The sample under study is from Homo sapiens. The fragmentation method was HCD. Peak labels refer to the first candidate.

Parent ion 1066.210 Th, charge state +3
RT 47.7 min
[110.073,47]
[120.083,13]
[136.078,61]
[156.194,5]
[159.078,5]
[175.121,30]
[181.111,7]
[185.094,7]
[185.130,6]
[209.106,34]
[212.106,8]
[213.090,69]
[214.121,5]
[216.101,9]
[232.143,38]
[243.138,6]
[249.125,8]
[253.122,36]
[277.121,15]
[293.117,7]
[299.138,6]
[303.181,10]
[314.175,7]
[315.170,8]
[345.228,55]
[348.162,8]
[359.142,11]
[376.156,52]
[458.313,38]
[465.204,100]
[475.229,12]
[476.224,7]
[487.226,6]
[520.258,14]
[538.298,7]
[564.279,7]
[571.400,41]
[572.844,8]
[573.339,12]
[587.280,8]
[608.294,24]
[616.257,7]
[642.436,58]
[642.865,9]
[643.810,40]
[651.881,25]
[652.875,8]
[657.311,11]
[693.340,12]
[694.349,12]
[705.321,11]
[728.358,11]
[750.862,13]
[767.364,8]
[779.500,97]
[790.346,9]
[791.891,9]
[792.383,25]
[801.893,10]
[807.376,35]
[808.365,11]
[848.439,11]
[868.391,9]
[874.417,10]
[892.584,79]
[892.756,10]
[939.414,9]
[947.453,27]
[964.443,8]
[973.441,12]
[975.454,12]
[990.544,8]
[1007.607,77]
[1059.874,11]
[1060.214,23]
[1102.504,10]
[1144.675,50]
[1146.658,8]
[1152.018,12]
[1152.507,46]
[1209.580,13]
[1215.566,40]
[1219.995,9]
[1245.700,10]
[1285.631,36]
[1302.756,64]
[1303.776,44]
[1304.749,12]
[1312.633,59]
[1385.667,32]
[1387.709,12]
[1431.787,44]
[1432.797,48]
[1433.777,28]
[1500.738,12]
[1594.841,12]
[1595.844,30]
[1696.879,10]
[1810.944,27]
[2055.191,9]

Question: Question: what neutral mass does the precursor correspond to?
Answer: 3195.608 Da, where the mass equals 3 times (m/z − 1.00728).

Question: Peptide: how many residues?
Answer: It contains 28 residues.

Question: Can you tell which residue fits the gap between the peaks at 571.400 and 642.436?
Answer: gap=71.036; residue=alanine (A); residue mass=71.037

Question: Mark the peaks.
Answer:
175.121 y1+
232.143 y2+
345.228 y3+
458.313 y4+
571.400 y5+
642.436 y6+
779.500 y7+
892.584 y8+
1007.607 y9+
1144.675 y10+
572.844 y10++
1245.700 y11+
1302.756 y12+
651.881 y12++
1431.787 y13+
1594.841 y14+
848.439 y15++
990.544 y18++
1209.580 b21++
642.865 y12-H2O++
1060.214 precursor-H2O+++
314.175 internal LEA
315.170 internal VNT
110.073 imm(H)
136.078 imm(Y)
1432.797 y13+ 13C

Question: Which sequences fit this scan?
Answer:
* HVIRHAM[Oxidation]NLEAVNTYEGTHDIHALILGR, 90%

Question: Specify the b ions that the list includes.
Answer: b21.

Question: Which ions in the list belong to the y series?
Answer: y1, y2, y3, y4, y5, y6, y7, y8, y9, y10, y11, y12, y13, y14, y15 and y18.

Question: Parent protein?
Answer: Glutaryl-CoA dehydrogenase, mitochondrial (GCDH, Q92947), residues 399 to 426.

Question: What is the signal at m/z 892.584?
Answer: m/z 892.584 is identified as y8+, representing the last 8 residues (IHALILGR), charge 1+.